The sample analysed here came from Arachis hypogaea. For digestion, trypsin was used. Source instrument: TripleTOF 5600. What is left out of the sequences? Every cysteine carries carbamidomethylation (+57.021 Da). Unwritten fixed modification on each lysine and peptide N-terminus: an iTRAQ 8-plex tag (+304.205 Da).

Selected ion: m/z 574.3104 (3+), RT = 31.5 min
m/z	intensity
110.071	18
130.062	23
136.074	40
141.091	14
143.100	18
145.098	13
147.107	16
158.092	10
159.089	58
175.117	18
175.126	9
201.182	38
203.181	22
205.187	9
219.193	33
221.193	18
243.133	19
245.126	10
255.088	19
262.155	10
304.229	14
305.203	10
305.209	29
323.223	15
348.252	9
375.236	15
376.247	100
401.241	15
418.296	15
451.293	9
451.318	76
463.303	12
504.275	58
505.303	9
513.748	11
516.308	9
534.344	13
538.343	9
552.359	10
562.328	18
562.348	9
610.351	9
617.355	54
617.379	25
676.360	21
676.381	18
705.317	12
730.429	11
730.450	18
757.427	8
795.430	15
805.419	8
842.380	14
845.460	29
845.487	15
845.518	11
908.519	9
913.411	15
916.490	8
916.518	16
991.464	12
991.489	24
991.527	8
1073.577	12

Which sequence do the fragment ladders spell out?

The precursor has m/z 574.3104 and charge 3+, which gives a neutral mass of 1719.909 Da.

y series, read from the C-terminus, starting from water plus a proton (19.018):
y1 175.117: +156.099 = R
y2 262.155: +87.038 = S
y3 375.236: +113.081 = L/I
y4 504.275: +129.039 = E
y5 617.355: +113.080 = L/I
y6 730.450: +113.095 = L/I
y7 845.460: +115.010 = D
What remains between the final y ion and the whole peptide (MH+)? 875.46 = residues not identified by this step

b series | from N-terminus | start H+ (1.007):
b1 376.247: +375.240 = A with the terminal +304.21
b2 562.328: +186.081 = W
b3 676.381: +114.053 = N
b4 805.419: +129.038 = E
b 991.489: +186.070 = perhaps W, or A + D, or E + G (order unknown)

The complement of y 845.460 lies 71.04 from b 805.419: A

The sequence assigned to this spectrum is AWNEADIIEISR, and its computed mass is 1719.910 Da. The masses do not tell L from I, so that choice is not read from the ladders.

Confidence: 99%
What each peak is: y1-NH3 at 158.092, imm W at 159.089, y1 at 175.117, y2-NH3 at 245.126, y2 at 262.155, a1 at 348.252, y3 at 375.236, b1 at 376.247, y4 at 504.275, a2 at 534.344, b2 at 562.328, y5 at 617.355, b3 at 676.381, y6 at 730.450, b4 at 805.419, y7 at 845.460, y8 at 916.518, b6 at 991.489